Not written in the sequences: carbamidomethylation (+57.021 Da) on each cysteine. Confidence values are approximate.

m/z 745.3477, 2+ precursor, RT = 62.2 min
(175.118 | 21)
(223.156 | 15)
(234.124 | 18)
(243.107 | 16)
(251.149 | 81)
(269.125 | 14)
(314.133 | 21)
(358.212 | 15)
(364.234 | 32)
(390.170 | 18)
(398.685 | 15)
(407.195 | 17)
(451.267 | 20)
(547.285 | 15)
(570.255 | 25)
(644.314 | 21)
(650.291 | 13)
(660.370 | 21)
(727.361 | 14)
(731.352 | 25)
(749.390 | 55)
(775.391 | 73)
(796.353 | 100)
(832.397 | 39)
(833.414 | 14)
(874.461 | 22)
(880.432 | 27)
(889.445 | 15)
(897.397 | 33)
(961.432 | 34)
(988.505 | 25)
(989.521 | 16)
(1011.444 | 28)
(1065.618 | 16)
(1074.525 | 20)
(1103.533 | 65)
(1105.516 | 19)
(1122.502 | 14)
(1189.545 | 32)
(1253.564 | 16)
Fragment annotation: 175.118 -> y1+ +R, 644.314 -> y5+, 731.352 -> y6+ +S, 832.397 -> y7+ +T, 961.432 -> y8+ +E, 1074.525 -> y9+ +L, 1189.545 -> y10+ +D, 650.291 -> y11-H2O++
Putative IDs:
- TAQDLETSPAWDR (0.99)
PTMs: none | Calculated monoisotopic mass: 1488.6845 Da | Share of listed intensity explained: 19% | Backbone bonds with an ion: 7 of 12 | Neutral mass: 1488.681 Da | Residues whose order the peaks leave open: T1-Q3, P9-D12
Probably co-isolated: LHISPSNMTNQNTPEYMEK (3+, m/z 745.34): 251.149 -> b2+, 364.234 -> b3+, 407.195 -> y3+, 451.267 -> b4+, 570.255 -> y4+, 749.390 -> b7+, 796.353 -> y6+, 880.432 -> b8+, 897.397 -> y7+, 1011.444 -> y8+

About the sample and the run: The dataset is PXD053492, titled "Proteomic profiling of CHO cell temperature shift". Taxonomy: Cricetulus griseus. Sample conditions: strain: CHO-K1 (monoclonal antibody producing); material: cells; medium: SFM-II; treatment: temperature shift to 31 °C. Digest: trypsin. Spectra from Orbitrap Eclipse, fragmentation method HCD.